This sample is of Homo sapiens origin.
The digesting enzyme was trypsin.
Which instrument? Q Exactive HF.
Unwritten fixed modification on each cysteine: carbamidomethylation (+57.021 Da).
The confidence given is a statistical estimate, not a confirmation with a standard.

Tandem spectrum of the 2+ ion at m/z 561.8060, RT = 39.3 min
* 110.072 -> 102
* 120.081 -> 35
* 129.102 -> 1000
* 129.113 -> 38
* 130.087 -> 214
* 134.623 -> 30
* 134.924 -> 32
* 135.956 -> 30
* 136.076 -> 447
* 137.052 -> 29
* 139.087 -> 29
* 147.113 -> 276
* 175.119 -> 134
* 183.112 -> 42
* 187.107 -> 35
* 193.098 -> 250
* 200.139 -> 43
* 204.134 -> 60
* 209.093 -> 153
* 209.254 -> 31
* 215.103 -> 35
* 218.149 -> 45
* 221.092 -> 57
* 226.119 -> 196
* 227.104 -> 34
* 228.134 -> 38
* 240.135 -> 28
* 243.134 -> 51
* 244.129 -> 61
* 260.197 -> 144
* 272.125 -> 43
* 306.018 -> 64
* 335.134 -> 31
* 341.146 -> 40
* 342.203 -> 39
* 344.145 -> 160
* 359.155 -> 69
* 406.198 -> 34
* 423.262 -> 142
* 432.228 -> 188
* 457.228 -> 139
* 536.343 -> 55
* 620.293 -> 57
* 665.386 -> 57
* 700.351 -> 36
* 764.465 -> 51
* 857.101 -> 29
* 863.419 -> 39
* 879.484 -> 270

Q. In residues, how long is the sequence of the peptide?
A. 9 residues in total.

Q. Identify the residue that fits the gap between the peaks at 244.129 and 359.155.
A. Spacing 115.026 -> aspartate (D), residue mass 115.027.

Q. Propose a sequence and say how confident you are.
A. DKDVELYLK
Chance of being right: 99%

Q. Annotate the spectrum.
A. 129.10 -> y1-H2O, 130.09 -> y1-NH3, 136.08 -> immonium Y, 147.11 -> y1, 187.11 -> DV-CO internal, 215.10 -> DV internal, 226.12 -> b2-H2O, 227.10 -> b2-NH3, 243.13 -> EL internal, 244.13 -> b2, 260.20 -> y2, 341.15 -> b3-H2O, 342.20 -> VEL internal, 344.15 -> DVE internal, 359.16 -> b3, 406.20 -> ELY internal, 423.26 -> y3, 457.23 -> DVEL internal, 536.34 -> y4, 665.39 -> y5, 700.35 -> b6, 764.47 -> y6, 863.42 -> b7, 879.48 -> y7

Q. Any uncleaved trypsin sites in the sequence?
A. The peptide has 1, after K2.

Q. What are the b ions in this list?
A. b2, b3, b6 and b7.

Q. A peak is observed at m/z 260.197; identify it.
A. m/z: 260.197 | Ion: y2 | Description: the last 2 residues (LK), charge 1+